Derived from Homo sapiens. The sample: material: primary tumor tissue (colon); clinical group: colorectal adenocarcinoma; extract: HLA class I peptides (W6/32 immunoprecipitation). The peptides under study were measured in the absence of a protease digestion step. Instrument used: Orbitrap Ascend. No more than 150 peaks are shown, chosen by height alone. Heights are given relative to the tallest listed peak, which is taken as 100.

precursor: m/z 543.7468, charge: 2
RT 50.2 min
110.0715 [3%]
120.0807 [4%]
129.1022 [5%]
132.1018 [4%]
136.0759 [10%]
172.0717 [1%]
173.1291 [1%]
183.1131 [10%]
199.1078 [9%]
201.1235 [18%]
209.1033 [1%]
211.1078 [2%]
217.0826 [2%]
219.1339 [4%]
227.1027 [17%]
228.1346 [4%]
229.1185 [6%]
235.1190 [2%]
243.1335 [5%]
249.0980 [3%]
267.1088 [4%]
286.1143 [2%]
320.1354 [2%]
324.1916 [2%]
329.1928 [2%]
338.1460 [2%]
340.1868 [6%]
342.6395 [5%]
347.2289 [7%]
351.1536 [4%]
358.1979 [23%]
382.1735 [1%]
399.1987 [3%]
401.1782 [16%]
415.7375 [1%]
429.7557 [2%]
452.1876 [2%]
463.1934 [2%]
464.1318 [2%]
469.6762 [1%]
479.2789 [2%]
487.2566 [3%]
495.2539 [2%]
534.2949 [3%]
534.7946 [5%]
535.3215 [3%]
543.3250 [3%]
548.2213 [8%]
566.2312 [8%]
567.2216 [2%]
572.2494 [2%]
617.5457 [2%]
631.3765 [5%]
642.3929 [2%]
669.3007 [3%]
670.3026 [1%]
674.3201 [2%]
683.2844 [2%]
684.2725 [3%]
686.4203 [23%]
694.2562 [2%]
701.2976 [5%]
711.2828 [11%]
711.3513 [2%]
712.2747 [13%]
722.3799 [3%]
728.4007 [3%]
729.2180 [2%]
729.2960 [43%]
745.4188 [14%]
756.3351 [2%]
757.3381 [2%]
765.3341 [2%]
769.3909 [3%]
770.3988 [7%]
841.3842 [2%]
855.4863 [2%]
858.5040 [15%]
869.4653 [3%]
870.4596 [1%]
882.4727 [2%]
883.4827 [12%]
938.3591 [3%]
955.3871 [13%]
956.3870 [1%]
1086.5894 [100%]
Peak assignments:
132.1018 → y1 +I
358.1979 → y3 +PE
267.1088 → b2 +EH
338.1460 → b3 +A
452.1876 → b4 +N
566.2312 → b5 +N
729.2960 → b6 +Y
955.3871 → b8 +PE
243.1335 → y2-H2O
340.1868 → y3-H2O
249.0980 → b2-H2O
320.1354 → b3-H2O
548.2213 → b5-H2O
711.2828 → b6-H2O
712.2747 → b6-NH3
938.3591 → b8-NH3
701.2976 → a6
463.1934 → internal ANNY
110.0715 → imm. H
136.0759 → imm. Y
956.3870 → b8 isotope
Ranked matches:
#1 EHANNYPEI - confident, 99%
PTMs: none
Formula: C47H67N13O17
Theoretical neutral mass: 1085.4778 Da
Precursor error: +1.2 ppm
Bond coverage: 6 of 8
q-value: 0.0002
Neutral mass: 1085.479 Da
Order taken from the database: E1-H2, P7-E8